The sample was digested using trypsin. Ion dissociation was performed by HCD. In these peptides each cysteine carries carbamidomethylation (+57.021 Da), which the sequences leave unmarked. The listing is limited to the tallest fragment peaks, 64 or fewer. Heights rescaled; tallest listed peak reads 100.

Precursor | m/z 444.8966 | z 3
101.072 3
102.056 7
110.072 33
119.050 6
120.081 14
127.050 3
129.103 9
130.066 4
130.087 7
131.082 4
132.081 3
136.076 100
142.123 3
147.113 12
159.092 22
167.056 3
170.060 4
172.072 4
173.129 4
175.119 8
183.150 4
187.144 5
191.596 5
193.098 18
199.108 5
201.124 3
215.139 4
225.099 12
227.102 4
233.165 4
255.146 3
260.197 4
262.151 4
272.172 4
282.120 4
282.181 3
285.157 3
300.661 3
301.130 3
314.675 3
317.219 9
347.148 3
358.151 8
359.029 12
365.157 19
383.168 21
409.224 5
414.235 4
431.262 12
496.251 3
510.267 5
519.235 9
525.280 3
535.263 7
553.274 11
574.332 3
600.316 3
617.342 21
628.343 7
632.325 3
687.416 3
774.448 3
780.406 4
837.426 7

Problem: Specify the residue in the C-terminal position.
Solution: K = lysine.

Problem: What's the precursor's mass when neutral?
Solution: 1331.668 Da, the result of (m/z minus 1.00728) times 3.

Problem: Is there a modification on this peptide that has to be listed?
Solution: No.

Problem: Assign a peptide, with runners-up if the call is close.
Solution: {"HSGTLGYWNGIK": 0.99}

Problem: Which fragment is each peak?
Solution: 147.113: y1, 260.197: y2, 317.219: y3, 431.262: y4, 617.342: y5, 780.406: y6, 837.426: y7, 225.099: b2, 282.120: b3, 383.168: b4, 496.251: b5, 553.274: b6, 129.103: y1-H2O, 130.087: y1-NH3, 414.235: y4-NH3, 600.316: y5-NH3, 300.661: y5-NH3^2, 365.157: b4-H2O, 535.263: b6-H2O, 525.280: a6, 172.072: internal NG, 187.144: internal TL-CO, 215.139: internal TL, 285.157: internal NGI, 301.130: internal WN, 358.151: internal WNG, 110.072: H immonium, 136.076: Y immonium, 159.092: W immonium